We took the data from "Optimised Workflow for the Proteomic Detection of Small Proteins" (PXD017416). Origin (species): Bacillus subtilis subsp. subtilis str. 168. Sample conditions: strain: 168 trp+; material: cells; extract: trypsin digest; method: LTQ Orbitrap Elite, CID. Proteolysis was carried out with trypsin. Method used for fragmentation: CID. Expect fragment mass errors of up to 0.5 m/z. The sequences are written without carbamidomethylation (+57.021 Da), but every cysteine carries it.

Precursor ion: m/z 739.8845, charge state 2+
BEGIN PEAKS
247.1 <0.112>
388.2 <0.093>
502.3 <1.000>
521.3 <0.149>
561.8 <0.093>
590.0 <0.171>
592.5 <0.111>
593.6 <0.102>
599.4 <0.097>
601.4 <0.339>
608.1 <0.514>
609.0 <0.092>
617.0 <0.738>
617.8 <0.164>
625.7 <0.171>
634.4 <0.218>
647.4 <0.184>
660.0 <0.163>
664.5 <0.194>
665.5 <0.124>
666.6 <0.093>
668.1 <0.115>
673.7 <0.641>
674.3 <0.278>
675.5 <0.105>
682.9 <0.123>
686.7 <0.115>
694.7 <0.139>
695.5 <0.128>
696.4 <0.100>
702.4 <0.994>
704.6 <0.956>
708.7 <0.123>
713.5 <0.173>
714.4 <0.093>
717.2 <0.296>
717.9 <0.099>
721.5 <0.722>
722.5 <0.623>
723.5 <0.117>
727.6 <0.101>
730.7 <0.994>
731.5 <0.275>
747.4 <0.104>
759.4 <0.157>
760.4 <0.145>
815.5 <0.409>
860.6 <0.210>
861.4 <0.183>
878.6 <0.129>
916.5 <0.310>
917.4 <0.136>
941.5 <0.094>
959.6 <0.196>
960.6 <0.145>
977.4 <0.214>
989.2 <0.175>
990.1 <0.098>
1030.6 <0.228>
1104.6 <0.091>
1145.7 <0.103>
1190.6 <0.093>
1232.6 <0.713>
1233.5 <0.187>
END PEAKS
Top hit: FVSDNTLTVNVNR (confidence 99%)
Modified residues: none
Formula: C63H103N19O22
Theoretical neutral mass: 1477.7525 Da
Error: +1.3 ppm
Backbone bonds with an ion: 10 of 12
Identified fragments: 502.3 is y4 | 730.7 is prec-18^2 | 702.4 is y6 | 617.0 is y11^2 | 1232.6 is y11 | 815.5 is y7 | 601.4 is y5 | 916.5 is y8 | 1030.6 is y9 | 977.4 is b9 | 1233.5 is y11 13C | 759.4 is b7-18 | 917.4 is y8 13C | 878.6 is b8 | 247.1 is b2 | 1145.7 is y10 | 1190.6 is b11 | 388.2 is y3